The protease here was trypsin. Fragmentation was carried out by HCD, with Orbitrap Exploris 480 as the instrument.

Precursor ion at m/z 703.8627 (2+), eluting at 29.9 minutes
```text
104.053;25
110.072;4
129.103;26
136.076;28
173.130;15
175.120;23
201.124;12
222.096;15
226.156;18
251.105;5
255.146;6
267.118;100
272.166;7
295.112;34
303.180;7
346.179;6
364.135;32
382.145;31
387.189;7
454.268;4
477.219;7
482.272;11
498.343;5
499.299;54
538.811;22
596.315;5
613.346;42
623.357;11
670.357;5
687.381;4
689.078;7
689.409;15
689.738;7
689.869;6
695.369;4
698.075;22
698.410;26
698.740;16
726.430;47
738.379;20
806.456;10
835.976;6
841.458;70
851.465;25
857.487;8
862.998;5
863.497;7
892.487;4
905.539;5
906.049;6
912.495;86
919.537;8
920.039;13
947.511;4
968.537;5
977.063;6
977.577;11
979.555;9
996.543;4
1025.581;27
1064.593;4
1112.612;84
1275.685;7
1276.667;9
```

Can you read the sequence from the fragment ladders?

The precursor sits at m/z 703.8627 with charge 2+, so the neutral mass is 1405.711 Da.

y series from the C-terminal end, starting value H2O + H+ (19.018):
y1 175.120: +156.102 = R
y2 303.180: +128.060 = Q
y4 499.299: +196.119 = perhaps P + V (order unknown)
y5 613.346: +114.047 = N
y6 726.430: +113.084 = L/I
y7 841.458: +115.028 = D
y8 912.495: +71.037 = A
y9 1025.581: +113.086 = L/I
y10 1112.612: +87.031 = S
y11 1275.685: +163.073 = Y
Intact peptide (MH+) less the final y ion: 131.03 = M

Here is the b series, read from the N-terminus and starting from a proton (1.007):
b2 295.112: +294.105 = perhaps F + M(+15.99), or M + Y (order unknown)
b3 382.145: +87.033 = S

The steps fix MYSLADLN[196.119]QR, where a mass stands for residues that they leave open. L is written for L/I.

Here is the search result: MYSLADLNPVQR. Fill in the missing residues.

PV accounts for the 196.119 gap (calc. 196.121).
Total: 1405.702 Da calculated, 1405.711 Da from the precursor.

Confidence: 0.99
Interpreted peaks:
| m/z | ion |
|---|---|
| 104.053 | M immonium |
| 136.076 | Y immonium |
| 173.130 | internal SL-28 |
| 175.120 | y1 |
| 201.124 | internal SL |
| 251.105 | internal YS |
| 267.118 | a2 |
| 295.112 | b2 |
| 303.180 | y2 |
| 364.135 | b3-18 |
| 382.145 | b3 |
| 387.189 | internal SLAD |
| 477.219 | b4-18 |
| 482.272 | y4-17 |
| 499.299 | y4 |
| 596.315 | y5-17 |
| 613.346 | y5 |
| 726.430 | y6 |
| 841.458 | y7 |
| 912.495 | y8 |
| 1025.581 | y9 |
| 1112.612 | y10 |
| 1275.685 | y11 |